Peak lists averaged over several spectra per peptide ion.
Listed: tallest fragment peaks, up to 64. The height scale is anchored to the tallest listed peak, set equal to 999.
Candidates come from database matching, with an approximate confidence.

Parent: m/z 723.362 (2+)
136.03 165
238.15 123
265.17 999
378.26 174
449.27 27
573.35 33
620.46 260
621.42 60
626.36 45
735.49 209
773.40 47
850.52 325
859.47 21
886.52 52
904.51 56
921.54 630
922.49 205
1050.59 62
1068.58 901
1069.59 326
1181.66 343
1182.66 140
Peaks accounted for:
y6 620.46
y7 735.49
y8 850.52
y9 921.54
y10 1068.58
y11 1181.66
b2 265.17
b3 378.26
y9-NH3 904.51
y10-H2O 1050.59
immonium Y 136.03
y6 iso1 621.42
y9 iso1 922.49
y10 iso1 1069.59
y11 iso1 1182.66
Assignment: TYIFADDGTTTIK - high
Modified residues: none
Elemental formula: C65H100N14O23
Monoisotopic mass: 1444.7086 Da
Matched intensity: 93%
Bond coverage: 6 of 12
Residues whose order the peaks leave open: T1-Y2, G8-K13

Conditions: This one is from Zea mays. MS/MS fragmentation: HCD. Fragment m/z values are accurate only to about 0.5.